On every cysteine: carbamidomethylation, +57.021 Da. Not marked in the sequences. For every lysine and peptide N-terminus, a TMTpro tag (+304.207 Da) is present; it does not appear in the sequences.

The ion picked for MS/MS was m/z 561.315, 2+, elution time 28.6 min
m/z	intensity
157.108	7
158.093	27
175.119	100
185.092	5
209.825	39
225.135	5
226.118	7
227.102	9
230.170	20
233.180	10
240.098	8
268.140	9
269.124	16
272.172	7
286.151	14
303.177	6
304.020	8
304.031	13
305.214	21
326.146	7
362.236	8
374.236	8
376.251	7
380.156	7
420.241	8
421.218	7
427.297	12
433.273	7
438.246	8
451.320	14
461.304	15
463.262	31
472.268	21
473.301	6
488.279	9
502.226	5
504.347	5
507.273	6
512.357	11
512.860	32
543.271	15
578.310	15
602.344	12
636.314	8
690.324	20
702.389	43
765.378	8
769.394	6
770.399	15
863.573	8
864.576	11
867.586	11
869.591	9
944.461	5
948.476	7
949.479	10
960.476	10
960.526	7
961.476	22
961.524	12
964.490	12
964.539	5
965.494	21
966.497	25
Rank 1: DASLQQR [tentative] / ASDQLQR [doubtful]
More than one peptide fits the precursor and some of the fragments.
Marked peaks for the leading candidate: {"y_1+": 175.12, "y_6+": 702.39, "y_1-NH3+": 158.09, "intact tag": 305.21, "b_3+": 578.31, "y_2-NH3+": 286.15, "b_1+": 420.24, "y_1-H2O+": 157.11, "y_2+": 303.18}

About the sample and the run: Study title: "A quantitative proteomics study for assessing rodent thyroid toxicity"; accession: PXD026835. Species of origin: Rattus norvegicus. Digested with trypsin. Instrument and fragmentation method: Q Exactive HF, HCD.